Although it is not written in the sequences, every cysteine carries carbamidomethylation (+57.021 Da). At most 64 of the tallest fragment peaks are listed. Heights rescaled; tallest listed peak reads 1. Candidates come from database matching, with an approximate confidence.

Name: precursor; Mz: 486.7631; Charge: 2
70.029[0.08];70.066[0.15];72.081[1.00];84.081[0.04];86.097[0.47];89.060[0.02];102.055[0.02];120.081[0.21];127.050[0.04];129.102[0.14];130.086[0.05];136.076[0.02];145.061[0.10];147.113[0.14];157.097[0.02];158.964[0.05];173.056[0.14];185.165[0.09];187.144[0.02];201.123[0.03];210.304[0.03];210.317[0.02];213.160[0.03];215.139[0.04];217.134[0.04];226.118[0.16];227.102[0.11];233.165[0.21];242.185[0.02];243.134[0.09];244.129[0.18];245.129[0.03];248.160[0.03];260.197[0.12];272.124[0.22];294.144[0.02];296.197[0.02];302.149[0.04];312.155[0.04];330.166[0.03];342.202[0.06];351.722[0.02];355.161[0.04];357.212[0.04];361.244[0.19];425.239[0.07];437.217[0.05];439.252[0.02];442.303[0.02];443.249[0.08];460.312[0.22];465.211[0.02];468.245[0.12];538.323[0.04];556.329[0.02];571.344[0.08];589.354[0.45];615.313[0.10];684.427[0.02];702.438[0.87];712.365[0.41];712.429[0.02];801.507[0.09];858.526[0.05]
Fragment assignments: 147.113: y1; 248.160: y2; 468.245: y4; 615.313: y5; 712.365: y6; 129.102: y1-H2O; 130.086: y1-NH3; 233.165: a2; 302.149: int. PFG; 465.211: int. PFGY; 70.066: imm. P; 84.081: imm. K-NH3; 86.097: imm. L/I; 120.081: imm. F; 136.076: imm. Y
Best match: LFPFGYTK 99%
Molecular formula: C50H69N9O11 | Precursor mass error: -0.0 ppm | Backbone bonds with an ion: 5 of 7 | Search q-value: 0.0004 | Protein: Cation diffusion facilitator family transporter (NVIE_010720, A0A060HF83) | Residues the ladder does not order: L1-F2, G5-Y6

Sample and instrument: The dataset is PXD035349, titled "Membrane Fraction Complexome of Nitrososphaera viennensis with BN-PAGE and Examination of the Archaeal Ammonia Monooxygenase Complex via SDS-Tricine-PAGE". Sample source (organism): Nitrososphaera viennensis EN76. Experimental condition: strain: EN76; material: membrane fraction; medium: freshwater medium with ammonium chloride and pyruvate; setting: continuous bioreactor culture; extract: n-dodecyl-beta-D-maltoside solubilised membrane proteins, gel bands. Enzymatic digestion was performed using trypsin. The data come from Q Exactive HF. Fragment peaks have been charge-reduced to 1+ wherever their charge could be determined.